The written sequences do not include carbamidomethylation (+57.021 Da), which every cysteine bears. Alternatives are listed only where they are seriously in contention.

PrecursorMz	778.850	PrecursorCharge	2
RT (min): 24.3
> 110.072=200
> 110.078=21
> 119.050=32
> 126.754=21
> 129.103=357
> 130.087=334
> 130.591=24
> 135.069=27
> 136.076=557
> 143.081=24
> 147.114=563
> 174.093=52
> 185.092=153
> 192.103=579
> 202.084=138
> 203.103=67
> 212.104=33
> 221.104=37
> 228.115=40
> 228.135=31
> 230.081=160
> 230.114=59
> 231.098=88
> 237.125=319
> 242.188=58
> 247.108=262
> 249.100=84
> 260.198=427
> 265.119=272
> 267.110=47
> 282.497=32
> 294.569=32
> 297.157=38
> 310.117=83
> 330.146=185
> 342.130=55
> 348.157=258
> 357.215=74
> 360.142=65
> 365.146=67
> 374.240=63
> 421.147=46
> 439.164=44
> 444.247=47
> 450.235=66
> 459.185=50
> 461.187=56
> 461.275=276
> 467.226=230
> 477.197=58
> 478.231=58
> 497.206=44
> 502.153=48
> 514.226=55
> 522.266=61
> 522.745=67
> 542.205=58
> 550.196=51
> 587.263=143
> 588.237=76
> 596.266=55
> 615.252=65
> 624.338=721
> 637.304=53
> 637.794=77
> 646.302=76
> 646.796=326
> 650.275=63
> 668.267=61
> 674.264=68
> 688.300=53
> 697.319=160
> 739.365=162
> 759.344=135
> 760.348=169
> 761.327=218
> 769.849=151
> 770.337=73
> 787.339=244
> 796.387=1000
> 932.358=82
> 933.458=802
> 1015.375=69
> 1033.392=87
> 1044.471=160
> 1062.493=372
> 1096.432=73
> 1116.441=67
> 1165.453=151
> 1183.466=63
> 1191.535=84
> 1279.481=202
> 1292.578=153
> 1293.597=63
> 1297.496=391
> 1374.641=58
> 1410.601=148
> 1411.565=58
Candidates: {"YTTQ(deam)EHGDYSNIK": "firm, 99%"}
Mods: deamidation on Q4
Bonds covered: 12 of 12
From protein: Spermatogenesis-associated protein 13 (SPATA13, Q96N96)
Protein's organism: Homo sapiens
Precursor neutral mass: 1555.685 Da
Order not shown by the fragments: none
Peak labels:
m/z 796.387: y7
m/z 933.458: y8
m/z 624.338: y5
m/z 147.114: y1
m/z 136.076: imm(Y)
m/z 260.198: y2
m/z 1297.496: b11
m/z 1062.493: y9
m/z 129.103: y1-H2O
m/z 130.087: y1-NH3
m/z 646.796: y11++
m/z 237.125: a2
m/z 461.275: y4
m/z 265.119: b2
m/z 247.108: b2-H2O
m/z 348.157: b3-H2O
m/z 467.226: y8++
m/z 1279.481: b11-H2O
m/z 110.072: imm(H)
m/z 739.365: y6
m/z 1044.471: y9-H2O
m/z 697.319: y12++
m/z 185.092: int TT-H2O
m/z 1292.578: y11
m/z 1165.453: b10-H2O
m/z 769.849: p-H2O++
m/z 1410.601: b12
m/z 587.263: y10-H2O++
m/z 202.084: int SN
m/z 231.098: int TQ(deam)
m/z 249.100: int EH-H2O
m/z 1191.535: y10
m/z 310.117: int HGD
m/z 637.794: y11-H2O++
m/z 357.215: y3-NH3
m/z 1096.432: b9
m/z 770.337: p-NH3++
m/z 522.745: y9-H2O++
m/z 365.146: int YSN
m/z 203.103: int TT
m/z 360.142: int TQ(deam)E
m/z 374.240: y3
m/z 1183.466: b10
m/z 242.188: y2-H2O
m/z 477.197: b4-H2O
m/z 478.231: int YSNI
m/z 461.187: int TTQ(deam)E
m/z 596.266: y10++
m/z 342.130: int TQ(deam)E-H2O
m/z 688.300: y12-H2O++
m/z 444.247: y4-NH3
m/z 267.110: int EH
m/z 228.135: int NI

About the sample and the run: The material is from Homo sapiens. The enzyme used for digestion was trypsin. The fragmentation method was HCD.